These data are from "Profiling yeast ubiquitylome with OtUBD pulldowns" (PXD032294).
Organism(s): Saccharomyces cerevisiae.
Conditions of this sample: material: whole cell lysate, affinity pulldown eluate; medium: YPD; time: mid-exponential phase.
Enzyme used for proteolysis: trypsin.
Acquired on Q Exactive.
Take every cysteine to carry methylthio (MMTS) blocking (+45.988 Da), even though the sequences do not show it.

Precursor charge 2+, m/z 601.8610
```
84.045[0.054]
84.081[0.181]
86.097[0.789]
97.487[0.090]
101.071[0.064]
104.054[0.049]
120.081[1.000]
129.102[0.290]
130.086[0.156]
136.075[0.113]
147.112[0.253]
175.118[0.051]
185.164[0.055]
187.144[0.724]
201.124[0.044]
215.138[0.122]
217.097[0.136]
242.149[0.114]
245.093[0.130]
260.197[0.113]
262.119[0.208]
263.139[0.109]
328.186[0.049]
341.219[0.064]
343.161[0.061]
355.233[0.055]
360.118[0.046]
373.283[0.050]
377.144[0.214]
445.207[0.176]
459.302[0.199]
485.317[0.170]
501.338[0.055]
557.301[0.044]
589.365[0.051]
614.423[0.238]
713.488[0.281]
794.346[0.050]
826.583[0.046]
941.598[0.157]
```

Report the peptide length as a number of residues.
The peptide has 10 residues.

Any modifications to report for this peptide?
No reportable modification.

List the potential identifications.
1) FNDLVIQLLK (firm)

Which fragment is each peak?
84.045 [immonium Q-NH3]; 84.081 [immonium K-NH3]; 86.097 [immonium L/I]; 101.071 [immonium Q]; 120.081 [immonium F]; 129.102 [y1-H2O]; 130.086 [y1-NH3]; 147.112 [y1]; 242.149 [IQ internal]; 245.093 [b2-NH3]; 260.197 [y2]; 262.119 [b2]; 328.186 [DLV internal]; 341.219 [VIQ internal]; 343.161 [NDL internal]; 355.233 [IQL internal]; 360.118 [b3-NH3]; 373.283 [y3]; 377.144 [b3]; 501.338 [y4]; 614.423 [y5]; 713.488 [y6]; 826.583 [y7]; 941.598 [y8]

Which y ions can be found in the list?
y1, y2, y3, y4, y5, y6, y7 and y8.

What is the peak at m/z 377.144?
The ion b3 gives the peak at m/z 377.144; it corresponds to the first 3 residues (FND), charge 1+.